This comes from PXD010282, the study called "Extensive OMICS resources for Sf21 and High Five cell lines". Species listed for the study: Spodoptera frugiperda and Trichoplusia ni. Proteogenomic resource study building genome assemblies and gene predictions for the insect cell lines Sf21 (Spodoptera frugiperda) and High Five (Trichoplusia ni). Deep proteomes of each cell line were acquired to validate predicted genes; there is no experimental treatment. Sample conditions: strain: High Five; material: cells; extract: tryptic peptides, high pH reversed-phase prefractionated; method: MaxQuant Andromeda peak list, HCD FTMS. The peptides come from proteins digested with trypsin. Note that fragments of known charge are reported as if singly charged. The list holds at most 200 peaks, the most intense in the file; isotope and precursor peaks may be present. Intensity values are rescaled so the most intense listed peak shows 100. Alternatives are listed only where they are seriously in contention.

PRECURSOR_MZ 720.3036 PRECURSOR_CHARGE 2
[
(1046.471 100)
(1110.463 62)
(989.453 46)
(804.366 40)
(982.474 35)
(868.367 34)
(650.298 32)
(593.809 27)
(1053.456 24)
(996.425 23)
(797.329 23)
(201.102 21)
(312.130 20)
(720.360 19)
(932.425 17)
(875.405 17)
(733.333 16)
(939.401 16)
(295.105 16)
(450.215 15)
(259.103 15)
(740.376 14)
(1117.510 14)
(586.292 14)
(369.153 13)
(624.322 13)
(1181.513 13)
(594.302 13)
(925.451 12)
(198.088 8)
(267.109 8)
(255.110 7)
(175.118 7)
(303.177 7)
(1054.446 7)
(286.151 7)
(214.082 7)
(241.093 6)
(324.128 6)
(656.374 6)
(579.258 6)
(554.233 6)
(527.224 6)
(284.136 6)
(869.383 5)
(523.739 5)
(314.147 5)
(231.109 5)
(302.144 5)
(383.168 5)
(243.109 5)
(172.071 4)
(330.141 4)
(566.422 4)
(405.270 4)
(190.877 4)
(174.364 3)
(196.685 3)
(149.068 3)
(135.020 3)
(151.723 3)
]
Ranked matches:
  GGGSAGGGAAM[+15.9949]AEM[+15.9949]QR - 99%
Chemical formula: C53H90N20O23S2
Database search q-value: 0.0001
Order not shown by the fragments: none
Annotation: 172.071 = b3, 175.118 = y1, 231.109 = a4, 241.093 = b4-H2O, 243.109 = internal AGGG, 259.103 = b4, 286.151 = y2-NH3, 302.144 = a5, 303.177 = y2, 312.130 = b5-H2O, 330.141 = b5, 369.153 = b6-H2O, 450.215 = y3, 527.224 = y10(2+), 554.233 = b9-H2O, 579.258 = y4, 586.292 = y5-CH4SO, 650.298 = y5, 733.333 = y6-CH4SO, 797.329 = y6, 804.366 = y7-CH4SO, 868.367 = y7, 875.405 = y8-CH4SO, 932.425 = y9-CH4SO, 939.401 = y8, 989.453 = y10-CH4SO, 996.425 = y9, 1046.471 = y11-CH4SO, 1053.456 = y10, 1110.463 = y11, 1117.510 = y12-CH4SO, 1181.513 = y12